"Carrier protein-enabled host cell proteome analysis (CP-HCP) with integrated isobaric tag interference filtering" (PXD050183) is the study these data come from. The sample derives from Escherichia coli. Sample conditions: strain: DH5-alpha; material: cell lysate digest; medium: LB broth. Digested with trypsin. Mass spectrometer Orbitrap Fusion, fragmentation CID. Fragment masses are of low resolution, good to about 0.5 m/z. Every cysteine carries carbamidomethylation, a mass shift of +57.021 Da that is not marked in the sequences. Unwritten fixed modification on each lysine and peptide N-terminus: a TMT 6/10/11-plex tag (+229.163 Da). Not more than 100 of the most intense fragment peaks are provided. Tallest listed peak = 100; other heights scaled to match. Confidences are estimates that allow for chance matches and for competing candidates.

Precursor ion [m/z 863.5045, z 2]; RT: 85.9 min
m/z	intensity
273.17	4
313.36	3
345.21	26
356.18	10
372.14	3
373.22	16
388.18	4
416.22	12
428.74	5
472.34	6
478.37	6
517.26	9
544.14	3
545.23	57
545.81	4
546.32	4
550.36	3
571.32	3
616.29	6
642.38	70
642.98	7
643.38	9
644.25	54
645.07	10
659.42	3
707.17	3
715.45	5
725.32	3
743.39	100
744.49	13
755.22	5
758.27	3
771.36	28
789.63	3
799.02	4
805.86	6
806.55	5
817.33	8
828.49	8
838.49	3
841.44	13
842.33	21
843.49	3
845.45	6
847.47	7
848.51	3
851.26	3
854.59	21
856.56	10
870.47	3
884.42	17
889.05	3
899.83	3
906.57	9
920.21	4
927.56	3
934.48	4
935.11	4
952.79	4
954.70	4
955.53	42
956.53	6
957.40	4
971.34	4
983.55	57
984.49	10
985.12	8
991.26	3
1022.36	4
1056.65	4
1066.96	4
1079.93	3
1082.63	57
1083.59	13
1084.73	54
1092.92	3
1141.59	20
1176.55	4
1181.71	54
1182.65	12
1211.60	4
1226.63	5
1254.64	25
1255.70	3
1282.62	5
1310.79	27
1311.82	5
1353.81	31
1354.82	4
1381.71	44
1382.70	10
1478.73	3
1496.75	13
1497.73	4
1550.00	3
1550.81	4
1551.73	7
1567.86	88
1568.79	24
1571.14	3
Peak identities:
373.22 → y3 +PTR
472.34 → y4 +V
642.38 → y6 +GL
771.36 → y7 +E
870.47 → y8 +V
983.55 → y9 +L
1082.63 → y10 +V
1181.71 → y11 +V
1310.79 → y12 +E
1381.71 → y13 +A
345.21 → b1 +D
416.22 → b2 +A
545.23 → b3 +E
644.25 → b4 +V
743.39 → b5 +V
856.56 → b6 +L
955.53 → b7 +V
1084.73 → b8 +E
1141.59 → b9 +G
1254.64 → b10 +L
1353.81 → b11 +V
1551.73 → b13 +PT
356.18 → y3-NH3
725.32 → b5-H2O
838.49 → b6-H2O
388.18 → a2
517.26 → a3
616.29 → a4
715.45 → a5
828.49 → a6
927.56 → a7
854.59 → precursor-H2O^2
645.07 → b4 isotope
744.49 → b5 isotope
956.53 → b7 isotope
984.49 → y9 isotope
1083.59 → y10 isotope
1182.65 → y11 isotope
1255.70 → b10 isotope
1311.82 → y12 isotope
1354.82 → b11 isotope
1382.70 → y13 isotope
Top hit: DAEVVLVEGLVPTR
Match probability: 0.99
Could also be: -
Mods: only the fixed ones | Precursor mass error: +4.0 ppm | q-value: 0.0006 | Organism: Escherichia coli | Neutral mass: 1724.994 Da | Residues the ladder does not order: P12-T13